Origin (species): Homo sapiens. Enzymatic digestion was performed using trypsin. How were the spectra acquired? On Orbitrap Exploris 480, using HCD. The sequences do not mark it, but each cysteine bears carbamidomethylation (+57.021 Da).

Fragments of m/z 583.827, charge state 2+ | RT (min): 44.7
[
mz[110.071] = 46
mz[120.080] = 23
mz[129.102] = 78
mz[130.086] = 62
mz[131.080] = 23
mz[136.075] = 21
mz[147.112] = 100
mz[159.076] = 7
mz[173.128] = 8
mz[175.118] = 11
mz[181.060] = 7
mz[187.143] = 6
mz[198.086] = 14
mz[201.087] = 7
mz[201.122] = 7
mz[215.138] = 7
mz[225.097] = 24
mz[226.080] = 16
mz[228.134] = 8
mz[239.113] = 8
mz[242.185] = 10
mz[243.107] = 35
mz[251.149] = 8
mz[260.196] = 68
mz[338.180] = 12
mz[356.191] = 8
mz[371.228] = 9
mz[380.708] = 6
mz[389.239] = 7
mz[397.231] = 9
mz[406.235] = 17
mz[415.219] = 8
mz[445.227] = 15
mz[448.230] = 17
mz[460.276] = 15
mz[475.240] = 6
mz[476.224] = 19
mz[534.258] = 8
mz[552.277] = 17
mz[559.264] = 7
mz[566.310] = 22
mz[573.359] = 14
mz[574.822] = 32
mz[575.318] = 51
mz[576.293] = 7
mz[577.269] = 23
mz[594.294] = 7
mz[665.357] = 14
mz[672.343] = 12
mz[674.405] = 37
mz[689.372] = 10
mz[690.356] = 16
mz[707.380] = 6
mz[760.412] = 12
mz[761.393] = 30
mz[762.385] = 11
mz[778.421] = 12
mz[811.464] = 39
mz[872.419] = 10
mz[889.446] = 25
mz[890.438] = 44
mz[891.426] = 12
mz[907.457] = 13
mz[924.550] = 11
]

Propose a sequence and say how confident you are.
QNIHTLAELK
Probability: 0.99

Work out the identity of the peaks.
147.112 -> y1; 129.102 -> y1-H2O; 260.196 -> y2; 130.086 -> y1-NH3; 575.318 -> precursor-NH3^2; 110.071 -> immonium H; 890.438 -> b8-NH3; 811.464 -> y7; 674.405 -> y6; 243.107 -> b2; 574.822 -> precursor-H2O^2; 761.393 -> b7-NH3; 889.446 -> b8-H2O; 225.097 -> b2-H2O; 577.269 -> b5-NH3; 476.224 -> b4-NH3; 406.235 -> y7^2; 226.080 -> b2-NH3; 690.356 -> b6-NH3; 460.276 -> y4; 445.227 -> b8-H2O^2; 573.359 -> y5; 907.457 -> b8; 760.412 -> b7-H2O; 338.180 -> b3-H2O; 778.421 -> b7; 924.550 -> y8; 242.185 -> y2-H2O; 689.372 -> b6-H2O; 397.231 -> y7-H2O^2; 371.228 -> y3-H2O; 356.191 -> b3; 239.113 -> int HT; 228.134 -> int NI; 251.149 -> int IH; 415.219 -> int TLAE; 576.293 -> b5-H2O; 201.087 -> int AE; 594.294 -> b5; 389.239 -> y3; 215.138 -> int TL; 475.240 -> b4-H2O; 707.380 -> b6; 380.708 -> b7-H2O^2; 187.143 -> int TL-CO

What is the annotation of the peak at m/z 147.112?
At m/z 147.112: y1, corresponding to the last residue (K), charge 1+.

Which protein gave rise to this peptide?
Ribosome biogenesis protein BRX1 homolog (BRIX1, Q8TDN6), residues 144 to 153.

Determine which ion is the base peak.
The peak at m/z 147.112 is the ion y1, which here means the last residue (K), charge 1+.

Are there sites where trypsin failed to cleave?
No missed cleavages.